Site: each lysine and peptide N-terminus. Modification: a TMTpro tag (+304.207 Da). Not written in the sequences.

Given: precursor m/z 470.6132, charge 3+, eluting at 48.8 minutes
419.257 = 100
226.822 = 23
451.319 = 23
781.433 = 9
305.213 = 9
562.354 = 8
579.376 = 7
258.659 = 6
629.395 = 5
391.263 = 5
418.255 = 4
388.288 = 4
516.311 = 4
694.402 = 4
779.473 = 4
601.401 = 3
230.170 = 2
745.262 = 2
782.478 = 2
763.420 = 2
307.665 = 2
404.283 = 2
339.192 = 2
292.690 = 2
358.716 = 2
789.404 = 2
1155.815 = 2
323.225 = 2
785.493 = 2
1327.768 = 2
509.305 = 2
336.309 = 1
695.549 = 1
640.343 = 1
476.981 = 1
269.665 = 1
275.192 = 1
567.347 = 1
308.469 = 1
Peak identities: {"y1 +K": 451.319, "y2 +Q": 579.376, "y3 +D": 694.402, "y4 +S": 781.433, "b1 +N": 419.257, "b2 +P": 516.311, "b3 +L": 629.395, "y2-NH3": 562.354, "y3-NH3^2": 339.192, "y4-H2O": 763.420, "a1": 391.263, "a3": 601.401, "intact tag": 305.213}
Ranking: {"NPLSDQK": 0.99}
Elemental formula: C49[13C]14H106N12[15N]4O19; Monoisotopic mass: 1408.8171 Da; Mass error: +0.5 ppm; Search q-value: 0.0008; Taxon: Bdellovibrio bacteriovorus; Measured neutral mass: 1408.818 Da

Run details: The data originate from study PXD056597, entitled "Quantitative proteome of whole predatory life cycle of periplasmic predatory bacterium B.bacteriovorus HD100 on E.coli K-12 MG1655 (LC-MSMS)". The specimen is from Bdellovibrio bacteriovorus HD100. Sample details: strain: HD100 and K-12 MG1655; material: cell pellet; genotype: wild type; medium: Ca/HEPES buffer. Proteolysis: trypsin. MS/MS acquired on Orbitrap Fusion Lumos.